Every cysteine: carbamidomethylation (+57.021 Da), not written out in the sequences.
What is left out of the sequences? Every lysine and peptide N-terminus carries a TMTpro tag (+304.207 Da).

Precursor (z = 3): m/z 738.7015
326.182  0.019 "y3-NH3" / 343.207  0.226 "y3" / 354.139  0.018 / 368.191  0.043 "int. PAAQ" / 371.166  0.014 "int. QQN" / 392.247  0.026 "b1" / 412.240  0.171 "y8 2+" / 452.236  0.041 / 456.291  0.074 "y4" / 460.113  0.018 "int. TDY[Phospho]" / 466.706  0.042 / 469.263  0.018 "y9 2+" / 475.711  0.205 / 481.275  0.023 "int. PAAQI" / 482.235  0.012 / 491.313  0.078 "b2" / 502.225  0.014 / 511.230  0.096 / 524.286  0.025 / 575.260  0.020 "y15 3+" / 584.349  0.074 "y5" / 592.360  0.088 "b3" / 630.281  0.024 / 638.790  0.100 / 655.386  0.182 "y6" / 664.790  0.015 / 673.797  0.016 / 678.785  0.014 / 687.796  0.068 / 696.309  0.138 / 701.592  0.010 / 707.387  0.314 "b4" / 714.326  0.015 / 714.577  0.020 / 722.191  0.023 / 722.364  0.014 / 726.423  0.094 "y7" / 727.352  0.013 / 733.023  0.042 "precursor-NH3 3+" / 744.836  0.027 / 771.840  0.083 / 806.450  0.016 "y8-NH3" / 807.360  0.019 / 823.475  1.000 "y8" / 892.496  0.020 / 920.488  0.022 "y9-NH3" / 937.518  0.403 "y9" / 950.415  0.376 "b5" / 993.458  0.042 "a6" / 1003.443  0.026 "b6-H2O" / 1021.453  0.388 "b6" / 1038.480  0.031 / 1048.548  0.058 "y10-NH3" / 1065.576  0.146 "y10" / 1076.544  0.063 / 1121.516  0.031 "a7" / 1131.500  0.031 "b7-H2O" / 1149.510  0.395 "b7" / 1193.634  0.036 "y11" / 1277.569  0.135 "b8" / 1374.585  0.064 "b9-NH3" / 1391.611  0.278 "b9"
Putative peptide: SVTDY[Phospho]AQQNPAAQIPAR
Confidence in the match: very high, 99%
Chemical formula: C86[13C]7H150N25[15N]2O33P | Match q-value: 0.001 | Precursor neutral mass: 2213.083 Da | Residues whose order the peaks leave open: P15-R17

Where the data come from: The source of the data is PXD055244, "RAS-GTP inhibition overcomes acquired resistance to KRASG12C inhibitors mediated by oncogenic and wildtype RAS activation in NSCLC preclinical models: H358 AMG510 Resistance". The sample analysed here came from Homo sapiens. Digested with trypsin. The data come from Q Exactive.